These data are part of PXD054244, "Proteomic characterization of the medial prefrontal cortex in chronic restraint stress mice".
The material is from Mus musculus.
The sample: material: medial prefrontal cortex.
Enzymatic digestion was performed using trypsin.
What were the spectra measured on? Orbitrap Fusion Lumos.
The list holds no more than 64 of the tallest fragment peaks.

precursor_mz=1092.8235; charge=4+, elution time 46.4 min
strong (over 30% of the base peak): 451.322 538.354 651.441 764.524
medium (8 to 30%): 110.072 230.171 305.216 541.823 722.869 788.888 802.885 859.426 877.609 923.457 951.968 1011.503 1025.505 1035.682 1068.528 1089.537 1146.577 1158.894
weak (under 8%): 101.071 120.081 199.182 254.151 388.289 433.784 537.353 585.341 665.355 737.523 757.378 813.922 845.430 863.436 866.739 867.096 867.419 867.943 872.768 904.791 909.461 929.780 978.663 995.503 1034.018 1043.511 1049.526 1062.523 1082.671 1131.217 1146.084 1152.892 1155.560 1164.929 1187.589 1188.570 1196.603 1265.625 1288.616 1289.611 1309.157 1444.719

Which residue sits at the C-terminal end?
Lysine [K].

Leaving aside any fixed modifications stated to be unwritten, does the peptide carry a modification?
Yes, namely a TMTpro tag on the N-terminus, a TMTpro tag on K1, carbamidomethylation on C6, carbamidomethylation on C8 and a TMTpro tag on K33.

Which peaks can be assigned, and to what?
imm(Q) 101.071, imm(H) 110.072, imm(F) 120.081, whole tag 305.216, b2++ 433.784, y1+ 451.322, y2+ 538.354, b4++ 541.823, b5++ 585.341, y3+ 651.441, b6++ 665.355, b7++ 722.869, b1+ 737.523, y4+ 764.524, b8++ 802.885, b9++ 859.426, b17+++ 872.768, y5+ 877.609, b10++ 923.457, b11++ 951.968, y6+ 978.663, b12++ 1025.505, y7+ 1035.682, b13++ 1089.537, b14++ 1146.084, b14++ isotope 1146.577, b15-H2O++ 1187.589, b15++ 1196.603, b7+ 1444.719

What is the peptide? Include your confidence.
(+304.21)-K(+304.21)ESESC(+57.02)DC(+57.02)LQGFQLTHSLGGGTGSGMGTLLISK(+304.21) 0.99